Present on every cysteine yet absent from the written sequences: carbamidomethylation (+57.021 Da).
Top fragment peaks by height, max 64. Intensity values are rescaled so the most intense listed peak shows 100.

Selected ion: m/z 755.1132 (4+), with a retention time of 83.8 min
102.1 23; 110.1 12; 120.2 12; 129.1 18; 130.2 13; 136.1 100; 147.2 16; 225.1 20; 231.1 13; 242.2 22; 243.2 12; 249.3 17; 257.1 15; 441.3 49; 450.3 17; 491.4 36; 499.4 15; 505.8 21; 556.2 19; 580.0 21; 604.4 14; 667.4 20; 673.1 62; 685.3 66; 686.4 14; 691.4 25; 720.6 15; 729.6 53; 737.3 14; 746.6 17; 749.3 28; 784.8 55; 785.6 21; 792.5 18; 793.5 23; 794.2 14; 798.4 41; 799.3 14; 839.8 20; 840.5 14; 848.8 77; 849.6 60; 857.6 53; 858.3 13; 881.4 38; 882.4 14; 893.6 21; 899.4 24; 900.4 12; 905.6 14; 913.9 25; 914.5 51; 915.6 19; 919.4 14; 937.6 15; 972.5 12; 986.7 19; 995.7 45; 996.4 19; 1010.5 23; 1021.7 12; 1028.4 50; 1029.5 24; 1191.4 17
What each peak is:
y1 +K	147.2
y5	491.4
y6 +I	604.4
y7 +S	691.4
y8 +T	792.5
y9 +T	893.6
y10 +Q	1021.7
y11(2+) +H	580.0
y13(2+) +GE	673.1
y14(2+) +L	729.6
y15(2+) +Q	793.5
y16(2+) +Q	857.6
y17(2+) +L	913.9
y18(2+) +Y	995.7
b2 +SH	225.1
b4 +TD	441.3
b5 +D	556.2
b6 +E	685.3
b7 +L	798.4
b8 +T	899.4
b8(2+)	450.3
b9 +E	1028.4
b10 +Y	1191.4
y1-18	129.1
y2-18	242.2
y14-18(2+)	720.6
b8-18	881.4
b9-18	1010.5
imm. H	110.1
imm. Y	136.1
b6 isotope	686.4
b7 isotope	799.3
b8-18 isotope	882.4
b8 isotope	900.4
b9 isotope	1029.5
Ranked matches:
1. SHTDDELTEYLQQLGEHQTTSIGSSLK (confidence 99%)
Modified residues: none | Cleavages seen: 20 of 26 | Precursor neutral mass: 3016.424 Da

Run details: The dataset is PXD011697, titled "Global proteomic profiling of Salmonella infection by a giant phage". Sampled organism(s): Salmonella phage SPN3US. Experimental condition: material: cells; medium: M9CA medium with glucose. Protein cleavage by trypsin. What were the spectra measured on? Orbitrap Fusion Lumos. MS2 resolution: low (0.5 m/z tolerance).